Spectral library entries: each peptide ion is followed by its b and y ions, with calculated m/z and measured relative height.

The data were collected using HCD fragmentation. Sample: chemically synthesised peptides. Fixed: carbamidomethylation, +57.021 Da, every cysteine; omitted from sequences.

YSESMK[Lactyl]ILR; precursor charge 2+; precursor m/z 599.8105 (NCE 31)
175.12:999 (y1) | 251.10:340 (b2) | 288.20:349 (y2) | 380.15:53 (b3) | 401.29:243 (y3)
410.24:19 (y6^2) | 456.21:98 (b7^2) | 467.18:60 (b4) | 512.75:39 (b8^2) | 518.28:80 (y8^2)
601.40:259 (y4) | 732.44:271 (y5) | 798.33:29 (b6) | 819.48:461 (y6) | 948.52:556 (y7)
1035.55:487 (y8)

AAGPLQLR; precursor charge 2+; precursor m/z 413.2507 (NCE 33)
143.08:341 (b2) | 175.12:554 (y1) | 200.10:64 (b3) | 265.18:17 (y4^2) | 288.20:222 (y2)
313.70:650 (y5^2) | 342.21:72 (y6^2) | 416.26:637 (y3) | 529.35:829 (y4) | 626.40:459 (y5)
683.42:999 (y6) | 754.46:185 (y7)

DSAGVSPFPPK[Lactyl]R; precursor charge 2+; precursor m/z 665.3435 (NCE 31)
175.12:273 (y1) | 203.07:156 (b2) | 274.10:271 (b3) | 331.12:594 (b4) | 375.24:32 (y2)
407.23:33 (y6^2) | 430.19:106 (b5) | 450.75:22 (y7^2) | 517.23:129 (b6) | 569.34:861 (y4)
578.29:7 (b11^2) | 614.28:15 (b7) | 716.41:185 (y5) | 813.46:999 (y6) | 900.49:671 (y7)
955.45:36 (b10) | 999.56:121 (y8) | 1056.58:123 (y9) | 1127.62:24 (y10) | 1155.57:16 (b11)

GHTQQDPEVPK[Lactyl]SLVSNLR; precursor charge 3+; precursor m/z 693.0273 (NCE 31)
175.12:241 (y1) | 195.09:80 (b2) | 276.63:16 (b5^2) | 288.20:19 (y2) | 296.14:48 (b3)
382.67:106 (b7^2) | 402.25:37 (y3) | 424.19:76 (b4) | 447.19:41 (b8^2) | 489.28:153 (y4)
496.73:27 (b9^2) | 543.32:909 (y9^2) | 552.25:192 (b5) | 588.35:195 (y5) | 592.85:4 (y10^2)
645.31:22 (b11^2) | 667.28:316 (b6) | 688.83:5 (b12^2) | 701.43:112 (y6) | 705.90:10 (y12^2)
745.37:11 (b13^2) | 763.41:8 (y13^2) | 764.33:25 (b7) | 788.46:420 (y7) | 893.37:334 (b8)
988.58:106 (y8) | 992.44:260 (b9) | 1085.63:999 (y9) | 1089.50:5 (b10) | 1184.70:27 (y10)
1410.80:7 (y12)

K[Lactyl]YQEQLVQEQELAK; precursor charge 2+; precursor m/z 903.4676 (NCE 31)
147.11:780 (y1) | 218.15:447 (y2) | 331.23:122 (y3) | 364.19:682 (b2) | 460.28:279 (y4)
492.25:670 (b3) | 529.30:81 (y9^2) | 545.28:61 (b8^2) | 588.34:564 (y5) | 621.29:297 (b4)
657.85:83 (y11^2) | 717.38:406 (y6) | 749.35:169 (b5) | 845.44:999 (y7) | 862.43:91 (b6)
944.50:986 (y8) | 961.50:24 (b7) | 1057.59:649 (y9) | 1185.65:473 (y10) | 1218.60:59 (b9)
1314.69:518 (y11) | 1442.75:352 (y12) | 1588.79:24 (b12)

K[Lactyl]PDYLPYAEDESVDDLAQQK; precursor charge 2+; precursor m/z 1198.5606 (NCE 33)
147.11:74 (y1) | 275.17:207 (y2) | 298.18:287 (b2) | 403.23:168 (y3) | 413.20:999 (b3)
474.27:280 (y4) | 576.27:937 (b4) | 587.35:320 (y5) | 689.35:471 (b5) | 702.38:297 (y6)
817.41:260 (y7) | 916.47:118 (y8) | 1003.51:217 (y9) | 1132.55:130 (y10) | 1247.57:159 (y11)
1376.62:91 (y12) | 1447.65:135 (y13) | 1707.77:636 (y15)

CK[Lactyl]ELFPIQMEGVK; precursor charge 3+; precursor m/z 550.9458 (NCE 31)
147.11:999 (y1) | 152.10:59 (y3^2) | 303.20:323 (y3) | 432.25:492 (y4) | 451.24:306 (y8^2)
524.78:116 (y9^2) | 563.29:181 (y5) | 603.28:95 (b4) | 691.34:819 (y6) | 804.43:576 (y7)
847.40:145 (b6) | 901.48:475 (y8)

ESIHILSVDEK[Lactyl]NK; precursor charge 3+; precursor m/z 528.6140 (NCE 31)
147.11:225 (y1) | 217.08:124 (b2) | 261.16:366 (y2) | 353.17:182 (y5^2) | 390.72:29 (b7^2)
402.71:62 (y6^2) | 461.27:359 (y3) | 467.22:198 (b4) | 559.31:18 (y9^2) | 580.31:175 (b5)
590.31:441 (y4) | 627.84:51 (y10^2) | 693.39:85 (b6) | 705.34:999 (y5) | 719.36:114 (b12^2)
780.43:81 (b7) | 804.41:147 (y6) | 891.44:199 (y7) | 1004.53:64 (y8) | 1117.61:15 (y9)
1123.56:33 (b10)